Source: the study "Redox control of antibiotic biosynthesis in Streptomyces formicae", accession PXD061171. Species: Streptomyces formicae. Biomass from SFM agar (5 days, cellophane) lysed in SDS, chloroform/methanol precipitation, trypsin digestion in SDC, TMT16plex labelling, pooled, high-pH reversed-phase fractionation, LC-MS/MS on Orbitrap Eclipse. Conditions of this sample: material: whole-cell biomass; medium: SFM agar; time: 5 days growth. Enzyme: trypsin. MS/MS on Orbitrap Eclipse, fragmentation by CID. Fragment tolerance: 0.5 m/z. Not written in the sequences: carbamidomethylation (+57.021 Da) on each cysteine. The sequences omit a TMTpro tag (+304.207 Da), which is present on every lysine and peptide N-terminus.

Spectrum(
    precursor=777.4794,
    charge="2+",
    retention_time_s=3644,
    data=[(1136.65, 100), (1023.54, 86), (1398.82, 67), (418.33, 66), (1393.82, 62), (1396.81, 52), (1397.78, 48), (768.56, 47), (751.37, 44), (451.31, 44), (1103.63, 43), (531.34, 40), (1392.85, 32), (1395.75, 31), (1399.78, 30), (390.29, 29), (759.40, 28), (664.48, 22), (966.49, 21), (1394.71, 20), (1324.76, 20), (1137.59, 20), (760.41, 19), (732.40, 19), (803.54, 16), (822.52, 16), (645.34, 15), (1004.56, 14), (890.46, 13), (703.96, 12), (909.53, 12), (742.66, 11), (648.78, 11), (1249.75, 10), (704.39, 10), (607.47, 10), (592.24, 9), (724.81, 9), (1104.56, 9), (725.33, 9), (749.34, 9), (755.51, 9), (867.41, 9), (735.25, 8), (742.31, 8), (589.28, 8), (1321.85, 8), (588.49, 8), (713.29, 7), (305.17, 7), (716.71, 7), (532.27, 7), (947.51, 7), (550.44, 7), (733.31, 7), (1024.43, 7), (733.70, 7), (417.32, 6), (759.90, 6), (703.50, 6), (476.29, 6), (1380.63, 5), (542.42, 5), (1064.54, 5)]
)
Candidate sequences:
#1 IIGGSASGGVK 0.99
Chemical formula: C56[13C]14H122N14[15N]4O20
Precursor error: +0.6 ppm
Observed mass: 1552.944 Da
Residues the ladder does not order: none
Marked peaks: a1 = 390.29 | b1 = 418.33 | y1 = 451.31 | b2 = 531.34 | y2 = 550.44 | b3 = 588.49 | y3 = 607.47 | b4 = 645.34 | y4 = 664.48 | b5 = 732.40 | b5 M+1 = 733.31 | y5 = 751.37 | precursor-H2O 2+ = 768.56 | b6 = 803.54 | y6 = 822.52 | b7 = 890.46 | y7 = 909.53 | b8 = 947.51 | y8 = 966.49 | b9 = 1004.56 | y9 = 1023.54 | y9 M+1 = 1024.43 | b10 = 1103.63 | b10 M+1 = 1104.56 | y10 = 1136.65 | y10 M+1 = 1137.59